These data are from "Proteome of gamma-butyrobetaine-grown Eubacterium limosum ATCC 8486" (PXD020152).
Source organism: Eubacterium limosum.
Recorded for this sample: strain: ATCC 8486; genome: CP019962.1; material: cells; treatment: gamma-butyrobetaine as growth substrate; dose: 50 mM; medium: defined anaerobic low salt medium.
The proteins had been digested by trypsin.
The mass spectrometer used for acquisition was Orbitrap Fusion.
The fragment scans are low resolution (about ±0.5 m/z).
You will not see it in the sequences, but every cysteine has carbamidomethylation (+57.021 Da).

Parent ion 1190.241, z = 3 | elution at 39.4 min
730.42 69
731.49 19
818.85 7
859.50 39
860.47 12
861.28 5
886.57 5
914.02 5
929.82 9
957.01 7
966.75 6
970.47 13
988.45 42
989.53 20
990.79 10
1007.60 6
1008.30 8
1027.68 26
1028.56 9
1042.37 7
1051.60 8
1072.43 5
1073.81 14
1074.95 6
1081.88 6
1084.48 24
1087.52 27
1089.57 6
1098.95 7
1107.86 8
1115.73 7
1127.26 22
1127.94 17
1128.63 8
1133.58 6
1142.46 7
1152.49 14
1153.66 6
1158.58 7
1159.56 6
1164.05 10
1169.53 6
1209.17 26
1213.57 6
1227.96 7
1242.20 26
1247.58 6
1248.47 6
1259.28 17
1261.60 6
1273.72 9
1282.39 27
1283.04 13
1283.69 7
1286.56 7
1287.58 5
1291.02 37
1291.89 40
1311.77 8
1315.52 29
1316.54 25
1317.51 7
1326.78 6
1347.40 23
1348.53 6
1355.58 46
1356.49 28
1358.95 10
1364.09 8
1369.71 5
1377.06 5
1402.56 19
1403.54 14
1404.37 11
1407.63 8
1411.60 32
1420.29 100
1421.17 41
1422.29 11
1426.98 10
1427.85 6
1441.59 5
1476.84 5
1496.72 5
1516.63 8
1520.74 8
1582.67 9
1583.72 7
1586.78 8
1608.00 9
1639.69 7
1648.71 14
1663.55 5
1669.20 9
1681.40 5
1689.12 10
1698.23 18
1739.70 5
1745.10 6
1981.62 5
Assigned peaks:
730.42,y6
731.49,y6 M+1
859.50,y7
860.47,y7 M+1
970.47,y8-H2O
988.45,y8
989.53,y8 M+1
1027.68,b19++
1084.48,b20++
1087.52,y9
1127.94,y20++
1152.49,b11
1153.66,b11 M+1
1158.58,y10
1159.56,y10 M+1
1209.17,y21++
1291.02,b24++
1315.52,b12
1316.54,b12 M+1
1355.58,b25++
1358.95,y24++
1402.56,y12
1403.54,y12 M+1
1411.60,b26-H2O++ or b26-NH3++
1420.29,b26++
1426.98,y25++
1476.84,y26++
1582.67,b15
1583.72,b15 M+1
1648.71,b30++
1698.23,b31++
Best hit: LTDAESVHLADYPAVNEDLIDEAVEEPMDLVR (confidence 0.99)
Mods: none; Molecular formula: C154H242N38O57S; Share of listed intensity explained: 53%; Bond coverage: 15 of 31; Protein: Isoleucine--tRNA ligase (ileS, A0AAC9W1N0); Residues: 775-806; Protein's organism: Eubacterium limosum; Measured neutral mass: 3567.701 Da